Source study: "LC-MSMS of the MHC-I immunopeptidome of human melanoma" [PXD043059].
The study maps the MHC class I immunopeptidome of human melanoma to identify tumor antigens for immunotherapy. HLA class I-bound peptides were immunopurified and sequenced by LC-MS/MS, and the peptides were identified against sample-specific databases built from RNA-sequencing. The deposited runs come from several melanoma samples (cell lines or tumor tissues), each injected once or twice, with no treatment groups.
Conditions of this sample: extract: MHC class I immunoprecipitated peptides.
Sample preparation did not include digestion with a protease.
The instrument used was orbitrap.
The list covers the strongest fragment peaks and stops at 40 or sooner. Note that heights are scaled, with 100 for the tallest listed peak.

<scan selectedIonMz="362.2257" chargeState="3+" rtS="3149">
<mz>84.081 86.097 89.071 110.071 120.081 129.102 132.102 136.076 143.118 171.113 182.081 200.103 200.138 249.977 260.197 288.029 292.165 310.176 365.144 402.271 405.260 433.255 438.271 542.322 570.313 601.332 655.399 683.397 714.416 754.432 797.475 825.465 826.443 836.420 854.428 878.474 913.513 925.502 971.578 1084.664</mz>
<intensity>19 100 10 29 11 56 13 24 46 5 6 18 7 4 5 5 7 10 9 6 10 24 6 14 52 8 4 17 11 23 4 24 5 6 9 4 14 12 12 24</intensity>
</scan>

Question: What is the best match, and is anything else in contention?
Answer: RYLHLAAKL [99%]

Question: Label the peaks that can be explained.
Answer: 86.097 is Imm-L/I | 570.313 is b4 | 110.071 is Imm-H | 825.465 is b7 | 136.076 is Imm-Y | 1084.664 is precursor | 433.255 is b3 | 754.432 is b6 | 84.081 is Imm-K-NH3 | 683.397 is b5 | 542.322 is a4 | 132.102 is y1 | 405.260 is a3 | 200.138 is internal AK | 402.271 is y4 | 260.197 is y2 | 655.399 is a5 | 797.475 is a7